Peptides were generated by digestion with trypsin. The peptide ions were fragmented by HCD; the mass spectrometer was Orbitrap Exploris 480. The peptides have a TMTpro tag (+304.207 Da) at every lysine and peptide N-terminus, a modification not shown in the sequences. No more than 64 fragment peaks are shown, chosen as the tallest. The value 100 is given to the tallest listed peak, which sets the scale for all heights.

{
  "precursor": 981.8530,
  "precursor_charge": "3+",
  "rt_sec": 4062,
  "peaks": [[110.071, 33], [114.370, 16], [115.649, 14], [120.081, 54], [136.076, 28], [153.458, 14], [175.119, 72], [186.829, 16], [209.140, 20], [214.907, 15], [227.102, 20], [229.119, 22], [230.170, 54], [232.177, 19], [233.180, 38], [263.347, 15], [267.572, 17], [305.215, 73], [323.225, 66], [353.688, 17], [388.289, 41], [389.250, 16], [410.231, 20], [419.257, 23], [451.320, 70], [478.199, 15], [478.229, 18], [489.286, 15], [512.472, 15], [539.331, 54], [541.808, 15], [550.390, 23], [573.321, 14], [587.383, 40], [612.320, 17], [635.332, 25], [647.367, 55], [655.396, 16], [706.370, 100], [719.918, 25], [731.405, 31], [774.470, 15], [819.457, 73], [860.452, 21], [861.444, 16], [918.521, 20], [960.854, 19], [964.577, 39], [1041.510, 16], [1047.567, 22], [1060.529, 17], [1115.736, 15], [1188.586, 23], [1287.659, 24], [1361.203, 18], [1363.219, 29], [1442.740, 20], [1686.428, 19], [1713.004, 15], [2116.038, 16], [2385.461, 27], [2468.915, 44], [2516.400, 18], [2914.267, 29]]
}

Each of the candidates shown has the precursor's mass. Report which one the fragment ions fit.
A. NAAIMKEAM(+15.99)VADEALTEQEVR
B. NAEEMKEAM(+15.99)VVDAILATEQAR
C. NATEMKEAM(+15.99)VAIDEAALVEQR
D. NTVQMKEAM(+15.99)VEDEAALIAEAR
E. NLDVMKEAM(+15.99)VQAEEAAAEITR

Candidate E: NLDVMKEAM(+15.99)VQAEEAAAEITR.

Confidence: near certain, 99%
Fragment matches: 175.12 = y1; 305.22 = intact tag; 389.25 = y3; 419.26 = b1; 635.33 = y12-H2O^2; 647.37 = b3; 655.40 = b6^2; 719.92 = b7^2; 731.41 = y7; 860.45 = y8; 1060.53 = y10; 1188.59 = y11; 1287.66 = y12